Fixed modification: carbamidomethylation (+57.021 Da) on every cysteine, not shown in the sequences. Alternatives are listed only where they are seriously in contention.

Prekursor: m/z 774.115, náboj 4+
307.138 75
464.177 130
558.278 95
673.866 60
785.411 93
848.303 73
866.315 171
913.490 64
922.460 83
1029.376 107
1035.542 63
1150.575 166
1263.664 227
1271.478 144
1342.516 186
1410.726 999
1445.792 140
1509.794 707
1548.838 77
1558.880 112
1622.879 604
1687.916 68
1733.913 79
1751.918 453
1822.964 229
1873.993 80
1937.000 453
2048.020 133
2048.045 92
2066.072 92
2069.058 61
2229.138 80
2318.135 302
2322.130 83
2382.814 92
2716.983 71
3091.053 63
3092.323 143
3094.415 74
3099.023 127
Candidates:
1. GGGYESEDAYQNAELVFLDIHNIHVM[+15.9949]R, probability 0.99
Modifications: oxidation on M26
Chemical formula: C135H201N37O45S
Calculated mass: 3092.4298 Da
Intensity explained: 77%
Cleavages seen: 15 of 26
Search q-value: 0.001
Protein match: Phosphatidylinositol-3,5-bisphosphate 3-phosphatase MTMR2 (Mtmr2, Q9Z2D1)
Position in protein: 334-360
Neutral mass: 3092.431 Da
Residues the ladder does not order: G1-E5, S6-A9, N22-I23, H24-R27
Peak labels:
464.177	b5
558.278	y4
785.411	y6
848.303	b9-18
866.315	b9
922.460	y7
1029.376	b10
1035.542	y8
1150.575	y9
1263.664	y10
1271.478	b12
1342.516	b13
1410.726	y11
1445.792	y12-64
1509.794	y12
1558.880	y13-64
1622.879	y13
1687.916	y14-64
1733.913	y14-18
1751.918	y14
1822.964	y15
1937.000	y16
2048.045	y17-17

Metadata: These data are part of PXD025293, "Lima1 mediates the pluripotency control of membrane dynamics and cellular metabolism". In terms of species, the sample is from Mus musculus. The sample: treatment: proximity-dependent biotinylation of Lima1 interactors; extract: anti-biotin antibody enrichment of biotinylated peptides. Peptides were produced with trypsin as the protease. Mass spectrometer: timsTOF Pro. Peaks come from MaxQuant's processed lists, in which most multiply charged fragments are given as 1+.